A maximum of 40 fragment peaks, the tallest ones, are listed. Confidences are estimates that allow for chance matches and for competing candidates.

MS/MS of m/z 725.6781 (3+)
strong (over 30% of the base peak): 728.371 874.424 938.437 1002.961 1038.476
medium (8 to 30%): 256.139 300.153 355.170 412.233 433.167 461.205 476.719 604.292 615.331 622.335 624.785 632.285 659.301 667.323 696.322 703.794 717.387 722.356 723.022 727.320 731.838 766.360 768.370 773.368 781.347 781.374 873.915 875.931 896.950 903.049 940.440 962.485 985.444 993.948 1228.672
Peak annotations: b3 (300.153) | y10^2+ (667.323) | b7-NH3 (696.322) | y5 (717.387) | y11^2+ (731.838) | y12^2+ (781.374) | y14^2+ (873.915) | y14^2+ isotope (874.424) | y15^2+ (938.437) | y16-H2O^2+ (993.948) | y16^2+ (1002.961) | y17^2+ (1038.476)
Peptide matches:
- VAEEGQVEQTEEEREEKR: probable
Mods: none; Molecular formula: C87H143N27O38; Monoisotopic mass: 2174.0087 Da; Backbone bonds with an ion: 8 of 17

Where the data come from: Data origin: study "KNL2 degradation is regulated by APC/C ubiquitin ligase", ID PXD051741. Material from Arabidopsis thaliana was analysed. The sample: extract: IgG bead affinity purification, in-gel tryptic digest. Digestion of the proteins employed trypsin. The experiment used maXis as its mass spectrometer.